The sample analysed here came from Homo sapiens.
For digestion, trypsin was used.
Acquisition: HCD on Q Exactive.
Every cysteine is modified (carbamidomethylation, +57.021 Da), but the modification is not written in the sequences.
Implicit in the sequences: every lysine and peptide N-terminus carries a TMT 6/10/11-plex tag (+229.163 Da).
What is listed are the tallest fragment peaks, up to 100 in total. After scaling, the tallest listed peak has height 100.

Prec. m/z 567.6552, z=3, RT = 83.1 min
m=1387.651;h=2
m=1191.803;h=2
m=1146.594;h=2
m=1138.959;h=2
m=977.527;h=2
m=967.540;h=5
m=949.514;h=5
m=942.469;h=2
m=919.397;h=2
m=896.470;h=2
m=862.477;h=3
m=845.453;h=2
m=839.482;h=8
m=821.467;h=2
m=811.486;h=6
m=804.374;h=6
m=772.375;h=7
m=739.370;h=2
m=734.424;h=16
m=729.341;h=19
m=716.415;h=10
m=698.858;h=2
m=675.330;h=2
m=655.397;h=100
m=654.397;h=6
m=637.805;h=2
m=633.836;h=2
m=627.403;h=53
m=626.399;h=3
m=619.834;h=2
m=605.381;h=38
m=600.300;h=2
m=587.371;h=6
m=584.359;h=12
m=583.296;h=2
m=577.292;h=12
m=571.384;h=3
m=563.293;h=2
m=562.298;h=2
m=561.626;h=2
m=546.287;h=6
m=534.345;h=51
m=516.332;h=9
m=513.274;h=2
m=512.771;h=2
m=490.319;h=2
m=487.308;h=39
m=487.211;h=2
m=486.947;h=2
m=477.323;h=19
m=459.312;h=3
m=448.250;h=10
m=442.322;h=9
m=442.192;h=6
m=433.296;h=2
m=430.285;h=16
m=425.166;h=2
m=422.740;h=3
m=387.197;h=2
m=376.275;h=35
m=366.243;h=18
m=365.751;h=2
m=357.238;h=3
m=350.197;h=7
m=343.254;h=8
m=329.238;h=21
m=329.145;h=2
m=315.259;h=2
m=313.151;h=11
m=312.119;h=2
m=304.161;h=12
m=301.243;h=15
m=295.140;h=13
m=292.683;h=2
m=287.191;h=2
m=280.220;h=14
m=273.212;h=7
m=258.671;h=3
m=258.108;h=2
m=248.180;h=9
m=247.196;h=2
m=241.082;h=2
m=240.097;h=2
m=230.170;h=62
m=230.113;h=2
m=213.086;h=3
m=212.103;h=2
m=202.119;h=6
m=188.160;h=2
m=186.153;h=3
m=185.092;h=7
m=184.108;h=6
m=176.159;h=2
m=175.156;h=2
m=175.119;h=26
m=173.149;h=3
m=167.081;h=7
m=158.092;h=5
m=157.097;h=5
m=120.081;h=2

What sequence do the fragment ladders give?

A precursor at m/z 567.6552 with charge 3+ means a neutral mass of 1699.944 Da.

y ions in order from the C-terminus, measured from water plus a proton (19.018):
y1 376.275: +357.257 = K(+229.16)
y2 477.323: +101.048 = T
y3 534.345: +57.022 = G
y4 605.381: +71.036 = A
y5 734.424: +129.043 = E
y6 862.477: +128.053 = Q
y7 949.514: +87.037 = S
What remains between the final y ion and the whole peptide (MH+)? 751.44 = a gap that this step does not resolve

Starting from a proton (1.007), the b series reads from the N-terminus:
b1 329.238: +328.231 = V with the terminal +229.16
b2 430.285: +101.047 = T
b3 487.308: +57.023 = G
b4 584.359: +97.051 = P
b5 655.397: +71.038 = A
b7 839.482: +184.085 = tentatively P + S, order unknown
b8 967.540: +128.058 = Q

b 655.397 plus y 949.514 differs from the neutral mass plus two protons by 97.05 = P

For the matched peptide, VTGPAPSQEAGTK, the calculated mass is 1699.951 Da.

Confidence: 0.99
What each peak is:
655.397	b5
230.170	tag ion
627.403	a5
534.345	y3
487.308	b3
605.381	y4
376.275	y1
329.238	b1
477.323	y2
734.424	y5
430.285	b2
301.243	a1
295.140	int(PSQ-H2O)
584.359	b4
313.151	int(PSQ)
716.415	y5-H2O
516.332	y3-H2O
839.482	b7
185.092	int(PS)
167.081	int(PS-H2O)
442.192	int(PSQE)
811.486	a7
587.371	y4-H2O
949.514	y7
157.097	int(PS-CO)
967.540	b8
459.312	a3
422.740	y6-H2O²⁺
862.477	y6
258.671	y3-H2O²⁺
240.097	int(QE-H2O)
845.453	y6-NH3
329.145	int(QEA)
821.467	b7-H2O
258.108	int(QE)
230.113	int(AGT)
212.103	int(AGT-H2O)